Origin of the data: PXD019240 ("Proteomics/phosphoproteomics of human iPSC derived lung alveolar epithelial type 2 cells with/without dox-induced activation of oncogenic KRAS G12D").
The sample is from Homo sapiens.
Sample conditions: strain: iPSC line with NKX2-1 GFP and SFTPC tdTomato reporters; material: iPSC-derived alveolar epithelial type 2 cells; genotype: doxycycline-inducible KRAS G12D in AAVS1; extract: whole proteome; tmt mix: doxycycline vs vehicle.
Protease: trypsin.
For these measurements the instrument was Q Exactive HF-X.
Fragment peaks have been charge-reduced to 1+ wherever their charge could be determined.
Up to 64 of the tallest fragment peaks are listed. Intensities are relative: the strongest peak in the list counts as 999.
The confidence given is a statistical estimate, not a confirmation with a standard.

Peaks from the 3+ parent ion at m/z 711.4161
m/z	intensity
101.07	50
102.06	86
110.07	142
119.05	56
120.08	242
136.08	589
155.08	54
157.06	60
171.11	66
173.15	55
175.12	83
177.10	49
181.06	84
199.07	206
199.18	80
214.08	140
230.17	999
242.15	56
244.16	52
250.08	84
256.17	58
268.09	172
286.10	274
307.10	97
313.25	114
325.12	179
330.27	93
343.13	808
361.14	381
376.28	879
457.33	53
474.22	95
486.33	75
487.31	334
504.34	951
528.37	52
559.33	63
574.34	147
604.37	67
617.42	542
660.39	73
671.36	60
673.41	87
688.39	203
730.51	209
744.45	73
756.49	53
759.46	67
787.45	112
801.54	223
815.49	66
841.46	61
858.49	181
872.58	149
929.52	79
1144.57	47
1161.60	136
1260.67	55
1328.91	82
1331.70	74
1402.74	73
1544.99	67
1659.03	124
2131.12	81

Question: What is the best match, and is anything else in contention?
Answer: (ac)-SSSGLNSEK(tmt)VAALIQK(tmt), 99%

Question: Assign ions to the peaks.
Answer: imm(Q) (101.07); a1 (102.06); internal GL (171.11); b2-H2O (199.07); whole tag (230.17); internal IQ (242.15); y2-NH3²⁺ (244.16); internal AAL (256.17); b3-H2O (286.10); b4-H2O (343.13); b4 (361.14); y1 (376.28); internal K(tmt)V (457.33); b5 (474.22); y7²⁺ (486.33); y2-NH3 (487.31); y2 (504.34); internal K(tmt)VA (528.37); internal SEK(tmt) (574.34); y3 (617.42); internal SEK(tmt)V (673.41); internal NSEK(tmt) (688.39); y4 (730.51); y5 (801.54); y6 (872.58); b9-NH3 (1144.57); b9 (1161.60); b10 (1260.67); y8 (1328.91); b11 (1331.70); b12 (1402.74); y10 (1544.99); y11 (1659.03)

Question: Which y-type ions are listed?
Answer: y1, y2, y3, y4, y5, y6, y7, y8, y10 and y11.

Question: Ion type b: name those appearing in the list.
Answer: b4, b5, b9, b10, b11 and b12.

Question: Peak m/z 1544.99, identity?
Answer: Assignment for m/z 1544.99: y10, i.e. the last 10 residues (SEKVAALIQK), charge 1+.

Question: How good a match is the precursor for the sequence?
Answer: The calculated m/z comes out at 711.4158, for an error of +0.5 ppm.